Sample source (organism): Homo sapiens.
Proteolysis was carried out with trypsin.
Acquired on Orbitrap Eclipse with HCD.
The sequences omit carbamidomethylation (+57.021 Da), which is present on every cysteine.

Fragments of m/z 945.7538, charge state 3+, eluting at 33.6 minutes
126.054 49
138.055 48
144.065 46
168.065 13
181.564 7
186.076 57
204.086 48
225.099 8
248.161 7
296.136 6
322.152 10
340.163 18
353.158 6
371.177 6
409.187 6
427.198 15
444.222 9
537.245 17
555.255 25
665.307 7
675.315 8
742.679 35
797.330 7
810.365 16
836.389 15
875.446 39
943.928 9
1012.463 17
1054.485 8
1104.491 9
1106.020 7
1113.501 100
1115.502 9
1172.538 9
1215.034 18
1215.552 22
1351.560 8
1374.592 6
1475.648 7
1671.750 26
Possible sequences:
  TTHSQPVTSDCHPLCAWTK plus O-linked sugar of composition HexNAc3 (+609.238 Da), site not determined (confidence 0.90)
Peak assignments: {"138.055": "HexNAc fragment oxonium", "144.065": "HexNAc fragment oxonium", "168.065": "HexNAc-2H2O oxonium", "186.076": "HexNAc-H2O oxonium", "204.086": "HexNAc oxonium", "225.099": "internal-HS", "248.161": "y2", "322.152": "b3-H2O", "340.163": "b3", "353.158": "internal-HSQ", "371.177": "internal-PLC", "409.187": "b4-H2O", "427.198": "b4", "537.245": "b5-H2O", "555.255": "b5", "665.307": "y5", "675.315": "y17^3", "742.679": "Y0^3", "810.365": "Y1^3", "836.389": "y14^2", "875.446": "y7", "943.928": "y16^2", "1012.463": "y17^2", "1054.485": "b10", "1113.501": "Y0^2", "1172.538": "y9", "1351.560": "b12", "1374.592": "y11", "1475.648": "y12", "1671.750": "y14"}